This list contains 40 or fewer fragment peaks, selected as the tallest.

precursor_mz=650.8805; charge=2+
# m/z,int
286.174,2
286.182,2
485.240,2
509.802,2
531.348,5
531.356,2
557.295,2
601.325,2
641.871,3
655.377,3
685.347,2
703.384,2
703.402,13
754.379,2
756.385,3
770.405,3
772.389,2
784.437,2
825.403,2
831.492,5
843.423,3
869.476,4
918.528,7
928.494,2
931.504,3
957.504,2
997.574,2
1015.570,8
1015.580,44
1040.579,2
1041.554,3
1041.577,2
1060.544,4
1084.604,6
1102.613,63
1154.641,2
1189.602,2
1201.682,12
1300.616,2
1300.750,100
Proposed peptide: VVSPSKGDLSALK - 99%
PTMs: none
Formula: C57H101N15O19
Precursor error: +5.1 ppm
From protein: Uncharacterized protein (D1632_04670, A0A3M7LD73)
Protein's organism: Chryseobacterium nematophagum
Neutral mass: 1299.746 Da
Fragment ions: 1300.750 -> p; 1102.613 -> y11; 1015.580 -> y10; 703.402 -> y7; 1201.682 -> y12; 918.528 -> y9; 1084.604 -> y11-H2O; 531.348 -> y5; 831.492 -> y8; 1041.554 -> b11; 770.405 -> b8; 655.377 -> b7; 641.871 -> p-H2O++; 997.574 -> y10-H2O; 286.174 -> b3; 1154.641 -> b12

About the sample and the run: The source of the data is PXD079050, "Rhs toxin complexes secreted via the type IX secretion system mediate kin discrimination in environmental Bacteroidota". This one is from Chryseobacterium nematophagum. Sample details: material: culture supernatant (secreted proteins); time: overnight culture; extract: TCA precipitation. Protein digestion was performed with trypsin. Spectrometer: timsTOF HT.